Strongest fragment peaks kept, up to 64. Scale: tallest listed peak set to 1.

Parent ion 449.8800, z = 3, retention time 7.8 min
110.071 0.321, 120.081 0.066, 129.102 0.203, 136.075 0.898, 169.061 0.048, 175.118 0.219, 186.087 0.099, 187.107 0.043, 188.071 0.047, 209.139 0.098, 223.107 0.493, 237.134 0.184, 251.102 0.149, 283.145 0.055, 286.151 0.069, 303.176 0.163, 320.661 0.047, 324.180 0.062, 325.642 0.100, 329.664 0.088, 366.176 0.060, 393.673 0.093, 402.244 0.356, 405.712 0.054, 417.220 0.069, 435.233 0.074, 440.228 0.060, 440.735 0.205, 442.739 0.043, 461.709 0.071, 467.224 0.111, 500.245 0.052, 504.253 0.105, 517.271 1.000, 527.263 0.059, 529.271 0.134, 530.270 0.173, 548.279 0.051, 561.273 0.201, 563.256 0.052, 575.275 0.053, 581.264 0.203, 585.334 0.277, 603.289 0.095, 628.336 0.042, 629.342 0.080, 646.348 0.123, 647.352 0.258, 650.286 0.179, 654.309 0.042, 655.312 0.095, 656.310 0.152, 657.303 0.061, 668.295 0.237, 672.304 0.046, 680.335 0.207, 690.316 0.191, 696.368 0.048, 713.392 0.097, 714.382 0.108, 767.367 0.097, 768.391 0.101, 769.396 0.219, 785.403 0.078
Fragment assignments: y1 +R = 175.118, y2 +Q = 303.176, y3 +V = 402.244, y4 +D = 517.271, y5 +Y = 680.335, y6 +S = 767.367, b2 +HV = 237.134, b3 +E = 366.176, b4 +T = 467.224, b5 +N = 581.264, b6 +S = 668.295, y2-NH3 = 286.151, y4-NH3 = 500.245, b5-H2O = 563.256, b6-H2O = 650.286, a2 = 209.139, SY-CO internal = 223.107, SY internal = 251.102, imm(H) = 110.071, imm(Y) = 136.075
ID: HVETNSYDVQR
Estimated confidence: near certain
Other contenders: nothing close
Modified residues: none; Calculated mass: 1346.6215 Da; Error: -2.5 ppm; Share of listed intensity explained: 54%; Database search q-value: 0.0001; Protein: Villin-1 (VIL1, P09327); Species: Homo sapiens; Measured neutral mass: 1346.618 Da

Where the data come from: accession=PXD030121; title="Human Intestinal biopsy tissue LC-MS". The sample analysed here came from Homo sapiens. The sample: material: colon biopsy tissue; clinical group: severe ulcerative colitis; treatment: none (no infliximab history). For digestion, trypsin was used. MS/MS on Orbitrap Exploris 480, fragmentation by HCD.